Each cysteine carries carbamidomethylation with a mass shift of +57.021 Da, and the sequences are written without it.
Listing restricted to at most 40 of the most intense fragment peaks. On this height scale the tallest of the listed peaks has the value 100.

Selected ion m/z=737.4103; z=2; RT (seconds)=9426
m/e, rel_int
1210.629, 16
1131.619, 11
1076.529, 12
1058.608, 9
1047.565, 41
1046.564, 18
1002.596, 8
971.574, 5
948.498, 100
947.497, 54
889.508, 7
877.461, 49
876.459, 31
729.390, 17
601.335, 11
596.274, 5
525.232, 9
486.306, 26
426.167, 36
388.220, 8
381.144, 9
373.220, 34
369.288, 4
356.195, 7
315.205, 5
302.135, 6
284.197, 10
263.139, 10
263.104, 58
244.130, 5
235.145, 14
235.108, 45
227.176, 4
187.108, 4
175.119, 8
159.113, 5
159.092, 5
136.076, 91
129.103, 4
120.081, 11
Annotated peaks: 1210.629 b12-18, 1131.619 y10, 1002.596 y9, 889.508 y8, 159.113 a2, 244.130 b3, 129.103 y1-18, 187.108 b2
Proposed peptide: VSGVELDSLISQVK
Est. probability: 90%
Calculated monoisotopic mass: 1472.8086 Da
Error: -1.7 ppm
Share of listed intensity explained: 7%
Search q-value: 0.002
Measured neutral mass: 1472.806 Da
Residues the ladder does not order: V1-S2, D7-K14
Likely also present: DFYVAFQDLPTR (2+, m/z 736.36): 175.119 y1, 263.104 b2, 373.220 y3, 426.167 b3, 486.306 y4, 525.232 b4, 596.274 b5, 601.335 y5, 729.390 y6, 876.459 y7, 947.497 y8, 1046.564 y9

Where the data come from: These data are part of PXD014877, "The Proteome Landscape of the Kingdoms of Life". Sample details: organism: Gallus gallus; fraction: high-pH fraction 7. Digestion was done with trypsin. The peptide ions were fragmented by HCD; the mass spectrometer was Q Exactive.